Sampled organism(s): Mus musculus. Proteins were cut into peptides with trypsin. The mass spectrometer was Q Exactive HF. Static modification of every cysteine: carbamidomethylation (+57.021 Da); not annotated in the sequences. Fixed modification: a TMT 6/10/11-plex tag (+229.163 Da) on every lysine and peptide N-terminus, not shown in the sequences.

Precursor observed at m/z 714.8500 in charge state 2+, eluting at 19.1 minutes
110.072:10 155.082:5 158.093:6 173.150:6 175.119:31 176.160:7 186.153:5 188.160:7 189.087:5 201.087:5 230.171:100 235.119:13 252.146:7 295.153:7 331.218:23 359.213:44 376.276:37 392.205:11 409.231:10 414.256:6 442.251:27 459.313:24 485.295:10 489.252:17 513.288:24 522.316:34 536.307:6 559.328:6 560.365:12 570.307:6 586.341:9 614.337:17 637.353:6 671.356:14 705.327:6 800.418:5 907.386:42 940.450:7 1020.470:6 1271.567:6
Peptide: GSDSESDLPHR - firm
Mods: only the fixed ones | Precursor mass error: +0.7 ppm | Explained intensity: 46% | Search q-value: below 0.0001 | Taxon: Mus musculus | Neutral mass: 1427.685 Da | Order not shown by the fragments: G1-D3, S4-E5, S6-D7, P9-H10
What each peak is:
| m/z | ion |
|---|---|
| 110.072 | Imm-H |
| 158.093 | y1-NH3 |
| 175.119 | y1 |
| 230.171 | intact tag |
| 295.153 | y2-NH3 |
| 392.205 | y3-NH3 |
| 409.231 | y3 |
| 489.252 | b3 |
| 522.316 | y4 |
| 705.327 | b5 |
| 907.386 | b7 |
| 940.450 | y8 |
| 1020.470 | b8 |